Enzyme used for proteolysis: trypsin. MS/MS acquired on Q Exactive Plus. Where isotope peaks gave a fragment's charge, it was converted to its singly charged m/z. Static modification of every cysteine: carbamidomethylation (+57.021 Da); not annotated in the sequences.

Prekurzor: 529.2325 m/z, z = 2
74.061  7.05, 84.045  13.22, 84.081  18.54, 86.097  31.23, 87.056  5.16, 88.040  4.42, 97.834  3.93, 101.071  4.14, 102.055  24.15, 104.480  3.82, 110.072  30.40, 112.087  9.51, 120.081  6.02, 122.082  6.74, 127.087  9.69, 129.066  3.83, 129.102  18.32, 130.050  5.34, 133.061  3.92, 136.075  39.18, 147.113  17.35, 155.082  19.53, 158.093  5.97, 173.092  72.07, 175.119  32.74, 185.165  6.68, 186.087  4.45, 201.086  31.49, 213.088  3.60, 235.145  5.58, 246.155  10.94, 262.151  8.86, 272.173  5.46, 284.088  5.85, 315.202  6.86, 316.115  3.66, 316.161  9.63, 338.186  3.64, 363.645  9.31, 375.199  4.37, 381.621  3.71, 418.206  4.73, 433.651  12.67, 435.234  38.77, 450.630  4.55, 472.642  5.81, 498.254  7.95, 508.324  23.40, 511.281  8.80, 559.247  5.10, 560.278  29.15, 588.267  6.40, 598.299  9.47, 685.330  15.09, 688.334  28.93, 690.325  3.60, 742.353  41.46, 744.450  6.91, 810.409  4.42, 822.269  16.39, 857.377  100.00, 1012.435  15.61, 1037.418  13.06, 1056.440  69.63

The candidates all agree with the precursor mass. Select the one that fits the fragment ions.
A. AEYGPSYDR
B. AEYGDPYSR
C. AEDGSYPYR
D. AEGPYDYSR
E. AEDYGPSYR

C, peptide AEDGSYPYR.

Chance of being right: 99%
Peaks accounted for:
- 175.12: y1
- 338.19: y2
- 435.23: y3
- 598.30: y4
- 685.33: y5
- 742.35: y6
- 857.38: y7
- 201.09: b2
- 316.12: b3
- 158.09: y1-NH3
- 418.21: y3-NH3
- 173.09: a2
- 84.05: Imm-E-H2O
- 88.04: Imm-D
- 102.06: Imm-E
- 112.09: Imm-R-NH3
- 136.08: Imm-Y